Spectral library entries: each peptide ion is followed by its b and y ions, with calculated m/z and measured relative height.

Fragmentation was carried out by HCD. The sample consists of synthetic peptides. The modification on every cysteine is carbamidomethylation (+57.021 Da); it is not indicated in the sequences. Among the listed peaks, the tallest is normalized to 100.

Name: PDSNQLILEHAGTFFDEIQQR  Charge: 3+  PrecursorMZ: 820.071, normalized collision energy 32
mz=175.119 relInt=50 assignment=y1
mz=213.087 relInt=82 assignment=b2
mz=300.119 relInt=29 assignment=b3
mz=303.178 relInt=9 assignment=y2
mz=414.162 relInt=27 assignment=b4
mz=431.236 relInt=21 assignment=y3
mz=542.221 relInt=30 assignment=b5
mz=544.320 relInt=18 assignment=y4
mz=574.291 relInt=20 assignment=b10++
mz=592.291 relInt=12 assignment=y9++
mz=609.809 relInt=11 assignment=b11++
mz=655.305 relInt=30 assignment=b6
mz=656.320 relInt=9 assignment=y11++
mz=673.363 relInt=63 assignment=y5
mz=724.849 relInt=36 assignment=y12++
mz=768.389 relInt=23 assignment=b7
mz=788.390 relInt=48 assignment=y6
mz=845.913 relInt=38 assignment=y14++
mz=881.473 relInt=12 assignment=b8
mz=902.455 relInt=40 assignment=y15++
mz=935.458 relInt=62 assignment=y7
mz=958.997 relInt=26 assignment=y16++
mz=1010.515 relInt=20 assignment=b9
mz=1082.526 relInt=46 assignment=y8
mz=1123.564 relInt=24 assignment=y19++
mz=1181.077 relInt=24 assignment=y20++
mz=1240.596 relInt=100 assignment=y10
mz=1311.633 relInt=69 assignment=y11
mz=1448.692 relInt=26 assignment=y12
mz=1690.818 relInt=11 assignment=y14

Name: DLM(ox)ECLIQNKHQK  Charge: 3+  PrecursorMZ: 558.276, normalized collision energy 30
mz=147.113 relInt=34 assignment=y1
mz=229.118 relInt=55 assignment=b2
mz=275.171 relInt=7 assignment=y2
mz=376.154 relInt=7 assignment=b3
mz=391.717 relInt=2 assignment=y6++
mz=412.230 relInt=12 assignment=y3
mz=448.259 relInt=4 assignment=y7++
mz=504.801 relInt=8 assignment=y8++
mz=584.816 relInt=25 assignment=y9++
mz=649.338 relInt=56 assignment=y10++
mz=654.368 relInt=10 assignment=y5
mz=722.855 relInt=100 assignment=y11++
mz=782.427 relInt=10 assignment=y6
mz=895.511 relInt=8 assignment=y7

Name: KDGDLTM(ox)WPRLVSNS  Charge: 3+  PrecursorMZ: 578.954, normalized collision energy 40
mz=106.050 relInt=100 assignment=y1
mz=220.093 relInt=13 assignment=y2
mz=244.129 relInt=30 assignment=b2
mz=301.151 relInt=12 assignment=b3
mz=416.178 relInt=36 assignment=b4
mz=529.262 relInt=34 assignment=b5
mz=608.793 relInt=61 assignment=b10++
mz=630.309 relInt=20 assignment=b6
mz=665.335 relInt=22 assignment=b11++
mz=675.378 relInt=12 assignment=y6
mz=772.431 relInt=40 assignment=y7
mz=777.345 relInt=20 assignment=b7

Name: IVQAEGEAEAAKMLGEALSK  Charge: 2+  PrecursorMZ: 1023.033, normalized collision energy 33
mz=147.113 relInt=20 assignment=y1
mz=213.160 relInt=45 assignment=b2
mz=234.145 relInt=75 assignment=y2
mz=341.218 relInt=100 assignment=b3
mz=347.229 relInt=22 assignment=y3
mz=412.255 relInt=39 assignment=b4
mz=418.266 relInt=46 assignment=y4
mz=541.298 relInt=9 assignment=b5
mz=547.309 relInt=5 assignment=y5
mz=598.320 relInt=8 assignment=b6
mz=604.330 relInt=56 assignment=y6
mz=717.414 relInt=31 assignment=y7
mz=727.362 relInt=6 assignment=b7
mz=817.409 relInt=10 assignment=y16++
mz=848.455 relInt=47 assignment=y8
mz=852.927 relInt=22 assignment=y17++
mz=916.957 relInt=49 assignment=y18++
mz=927.442 relInt=18 assignment=b9
mz=966.491 relInt=18 assignment=y19++
mz=976.550 relInt=44 assignment=y9
mz=998.479 relInt=7 assignment=b10
mz=1047.587 relInt=40 assignment=y10
mz=1069.516 relInt=8 assignment=b11
mz=1118.624 relInt=53 assignment=y11
mz=1247.666 relInt=41 assignment=y12
mz=1318.703 relInt=52 assignment=y13
mz=1441.736 relInt=7 assignment=b14
mz=1504.768 relInt=38 assignment=y15
mz=1633.810 relInt=19 assignment=y16